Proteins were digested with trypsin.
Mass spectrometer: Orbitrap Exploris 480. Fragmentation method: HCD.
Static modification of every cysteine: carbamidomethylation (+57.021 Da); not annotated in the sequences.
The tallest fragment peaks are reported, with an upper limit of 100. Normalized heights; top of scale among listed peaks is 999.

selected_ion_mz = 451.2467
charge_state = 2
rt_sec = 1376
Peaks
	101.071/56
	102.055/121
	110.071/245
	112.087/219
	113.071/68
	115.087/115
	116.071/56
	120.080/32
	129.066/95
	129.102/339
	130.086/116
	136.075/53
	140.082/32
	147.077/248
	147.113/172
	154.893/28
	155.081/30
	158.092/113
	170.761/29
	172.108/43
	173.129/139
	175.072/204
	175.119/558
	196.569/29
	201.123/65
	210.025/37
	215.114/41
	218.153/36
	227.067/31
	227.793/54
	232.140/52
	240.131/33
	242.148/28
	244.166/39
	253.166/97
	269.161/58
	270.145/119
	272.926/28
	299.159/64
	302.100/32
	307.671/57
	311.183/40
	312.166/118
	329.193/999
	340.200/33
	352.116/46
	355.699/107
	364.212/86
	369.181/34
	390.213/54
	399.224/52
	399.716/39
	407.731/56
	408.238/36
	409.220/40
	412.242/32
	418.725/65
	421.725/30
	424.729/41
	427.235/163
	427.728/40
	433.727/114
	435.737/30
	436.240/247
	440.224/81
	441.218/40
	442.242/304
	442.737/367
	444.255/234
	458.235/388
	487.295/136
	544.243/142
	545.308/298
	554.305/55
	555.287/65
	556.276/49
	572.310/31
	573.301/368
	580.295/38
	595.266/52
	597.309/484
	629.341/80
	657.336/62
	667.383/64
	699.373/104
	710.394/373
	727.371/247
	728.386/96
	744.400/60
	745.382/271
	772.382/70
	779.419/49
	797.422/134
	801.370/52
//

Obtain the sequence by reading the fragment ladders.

The neutral mass of the precursor (m/z 451.2467, 2+) is 900.479 Da.

y ions read from the C-terminal end; the starting point is water plus a proton (19.018):
y1 175.119: +156.101 = R
y2 232.140: +57.021 = G
y3 329.193: +97.053 = P
y4 458.235: +129.042 = E
Step from the last y ion to MH+: 443.25 = an unassigned stretch

Here is the b series, read from the N-terminus and starting from a proton (1.007):
b2 175.072: +174.065 = tentatively S + S
b4 444.255: +269.183 = a gap consistent with L/I + R
b5 573.301: +129.046 = E
b7 727.371: +154.070 = a gap consistent with G + P
(MH+ - H2O) less the final b ion: 156.10 = R

Sequence with mass gaps: [gap 174.065][gap 269.183]EPGR.

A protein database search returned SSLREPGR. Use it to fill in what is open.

The gap of 174.065 is SS, calculated 174.064.
The gap of 269.183 is LR, calculated 269.185.
Whole peptide: calculated 900.478 Da, measured 900.479.

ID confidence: 99%
What each peak is: 175.12 y1+, 232.14 y2+, 329.19 y3+, 458.24 y4+, 307.67 y5++, 364.21 y6++, 407.73 y7++, 175.07 b2+, 444.26 b4+, 573.30 b5+, 727.37 b7+, 158.09 y1-NH3+, 215.11 y2-NH3+, 311.18 y3-H2O+, 312.17 y3-NH3+, 440.22 y4-H2O+, 597.31 y5-NH3+, 299.16 y5-NH3++, 710.39 y6-NH3+, 355.70 y6-NH3++, 797.42 y7-NH3+, 270.15 b3-H2O+, 427.24 b4-NH3+, 555.29 b5-H2O+, 556.28 b5-NH3+, 147.08 a2+, 545.31 a5+, 699.37 a7+, 442.24 precursor-H2O++, 442.74 precursor-NH3++, 155.08 int PG, 173.13 int SL-CO, 201.12 int SL, 102.06 immonium E, 112.09 immonium R-NH3